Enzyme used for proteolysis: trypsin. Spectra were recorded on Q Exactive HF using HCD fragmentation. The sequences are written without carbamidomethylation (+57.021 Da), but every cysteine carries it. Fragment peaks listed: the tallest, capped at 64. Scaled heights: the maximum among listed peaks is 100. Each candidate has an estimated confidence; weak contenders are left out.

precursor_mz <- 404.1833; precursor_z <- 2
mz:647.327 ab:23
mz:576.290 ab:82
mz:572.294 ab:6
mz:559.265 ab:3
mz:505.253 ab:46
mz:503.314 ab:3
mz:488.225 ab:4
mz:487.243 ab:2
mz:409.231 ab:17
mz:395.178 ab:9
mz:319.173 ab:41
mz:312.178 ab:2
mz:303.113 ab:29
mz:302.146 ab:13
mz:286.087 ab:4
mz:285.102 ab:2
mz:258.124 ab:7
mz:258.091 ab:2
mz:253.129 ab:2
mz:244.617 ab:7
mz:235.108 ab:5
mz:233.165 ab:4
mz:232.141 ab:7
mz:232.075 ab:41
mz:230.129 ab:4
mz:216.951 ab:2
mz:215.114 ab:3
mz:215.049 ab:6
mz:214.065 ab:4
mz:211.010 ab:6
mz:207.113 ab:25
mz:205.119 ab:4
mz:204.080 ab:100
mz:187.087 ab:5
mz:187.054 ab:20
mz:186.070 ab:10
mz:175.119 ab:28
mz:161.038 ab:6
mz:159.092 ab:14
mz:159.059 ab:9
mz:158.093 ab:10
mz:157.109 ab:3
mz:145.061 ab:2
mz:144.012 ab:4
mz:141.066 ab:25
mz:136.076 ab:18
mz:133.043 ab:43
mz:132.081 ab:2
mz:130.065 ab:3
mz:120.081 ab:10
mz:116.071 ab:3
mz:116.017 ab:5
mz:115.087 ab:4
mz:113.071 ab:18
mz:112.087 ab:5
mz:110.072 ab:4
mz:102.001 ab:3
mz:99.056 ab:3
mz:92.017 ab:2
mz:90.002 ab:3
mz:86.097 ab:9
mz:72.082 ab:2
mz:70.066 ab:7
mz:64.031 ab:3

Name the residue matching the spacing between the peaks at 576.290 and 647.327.
For a gap of 71.037, the match is alanine (A), with residue mass 71.037.

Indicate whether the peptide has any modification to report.
No modifications to list.

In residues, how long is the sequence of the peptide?
A total of 7 residues.

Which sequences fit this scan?
CAAWSGR [99%]

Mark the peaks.
112.087 immonium R-17; 133.043 a1; 145.061 int SG; 157.109 y1-18; 158.093 y1-17; 159.092 immonium W; 175.119 y1; 204.080 a2; 214.065 b2-18; 215.114 y2-17; 230.129 int AW-28; 232.075 b2; 232.141 y2; 244.617 y4-17^2; 253.129 y4^2; 258.124 int AW; 285.102 b3-18; 302.146 y3-17; 303.113 b3; 319.173 y3; 395.178 prec-18^2; 487.243 y4-18; 488.225 y4-17; 505.253 y4; 559.265 y5-17; 576.290 y5; 647.327 y6

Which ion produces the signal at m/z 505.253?
The identity of the m/z 505.253 peak is y4: the last 4 residues (WSGR), charge 1+.

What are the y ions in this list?
y1, y2, y3, y4, y5 and y6.